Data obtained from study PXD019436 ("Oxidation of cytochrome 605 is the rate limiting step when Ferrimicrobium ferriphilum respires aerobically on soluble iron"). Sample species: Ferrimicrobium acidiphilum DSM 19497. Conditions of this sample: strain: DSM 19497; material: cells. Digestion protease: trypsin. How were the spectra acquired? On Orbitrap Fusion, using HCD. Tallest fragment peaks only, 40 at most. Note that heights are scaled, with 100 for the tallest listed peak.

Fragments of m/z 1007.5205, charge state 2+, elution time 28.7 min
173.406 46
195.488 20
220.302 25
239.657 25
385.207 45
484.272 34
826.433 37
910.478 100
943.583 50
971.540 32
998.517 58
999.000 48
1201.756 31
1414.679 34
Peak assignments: [(910.478, "y(8)"), (998.517, "prec-H2O^2+"), (999.000, "prec-NH3^2+"), (385.207, "b(4)"), (484.272, "b(5)"), (1414.679, "y(13)-NH3")]
Peptide: VGEVVVAFSTDQAGPRPER (about even, 60%); another sequence or form (about even, 40%)